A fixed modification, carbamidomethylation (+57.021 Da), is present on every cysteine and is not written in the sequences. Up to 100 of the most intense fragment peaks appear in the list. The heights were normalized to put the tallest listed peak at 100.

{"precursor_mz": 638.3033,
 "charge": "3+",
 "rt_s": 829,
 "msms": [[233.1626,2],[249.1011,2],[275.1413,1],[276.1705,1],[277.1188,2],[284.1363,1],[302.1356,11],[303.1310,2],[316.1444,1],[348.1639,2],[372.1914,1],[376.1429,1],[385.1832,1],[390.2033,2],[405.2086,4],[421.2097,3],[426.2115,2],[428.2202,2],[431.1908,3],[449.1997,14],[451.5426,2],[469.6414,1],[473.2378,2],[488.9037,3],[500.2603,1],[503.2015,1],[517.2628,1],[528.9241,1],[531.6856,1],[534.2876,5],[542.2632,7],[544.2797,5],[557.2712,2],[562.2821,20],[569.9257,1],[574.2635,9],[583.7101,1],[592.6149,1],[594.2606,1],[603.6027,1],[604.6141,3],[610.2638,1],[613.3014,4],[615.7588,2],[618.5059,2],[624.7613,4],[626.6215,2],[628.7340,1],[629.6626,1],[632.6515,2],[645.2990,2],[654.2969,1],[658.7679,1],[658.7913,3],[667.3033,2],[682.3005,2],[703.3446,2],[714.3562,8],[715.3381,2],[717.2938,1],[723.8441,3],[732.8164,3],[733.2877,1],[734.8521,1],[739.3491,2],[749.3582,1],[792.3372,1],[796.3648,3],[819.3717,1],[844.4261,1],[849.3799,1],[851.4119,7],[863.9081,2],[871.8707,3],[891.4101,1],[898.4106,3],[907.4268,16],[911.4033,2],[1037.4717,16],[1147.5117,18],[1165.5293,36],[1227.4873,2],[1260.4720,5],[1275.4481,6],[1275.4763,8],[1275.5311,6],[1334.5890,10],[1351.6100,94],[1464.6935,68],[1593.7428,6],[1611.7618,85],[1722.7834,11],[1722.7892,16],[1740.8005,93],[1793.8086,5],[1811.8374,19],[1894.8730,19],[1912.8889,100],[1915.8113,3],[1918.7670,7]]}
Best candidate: TAEFLWQEGHTAHETR (0.99)
Monoisotopic mass: 1911.8864 Da
Error: +0.9 ppm
Bonds covered: 13 of 15
Protein match: Proline--tRNA ligase (proS, B2UL92)
Taxon: Akkermansia muciniphila
Residues whose order the peaks leave open: E8-G9, T15-R16
Peak identities:
y2 276.1705
EF internal 277.1188
b3 302.1356
EFL-H2O internal 372.1914
EFL internal 390.2033
y3 405.2086
a4 421.2097
y7 2+ 426.2115
b4-H2O 431.1908
b4 449.1997
a5 534.2876
y4 542.2632
b5-H2O 544.2797
LWQE internal 557.2712
b5 562.2821
y10-H2O 2+ 574.2635
y15 3+ 604.6141
y5 613.3014
y11-H2O 2+ 667.3033
y6 714.3562
y12-H2O 2+ 723.8441
b14 2+ 819.3717
y7 851.4119
y8-NH3 891.4101
y9 1037.4717
y10-H2O 1147.5117
y10 1165.5293
y11-NH3 1334.5890
y11 1351.6100
y12 1464.6935
y13-H2O 1593.7428
y13 1611.7618
y14-H2O 1722.7892
y14 1740.8005
y15-H2O 1793.8086
y15 1811.8374
precursor 1912.8889

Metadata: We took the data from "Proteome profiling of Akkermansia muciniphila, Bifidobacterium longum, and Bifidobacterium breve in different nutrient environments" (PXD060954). The biological source of the sample is Akkermansia muciniphila ATCC BAA-835. The protease here was trypsin. Note that the instrument was timsTOF Pro.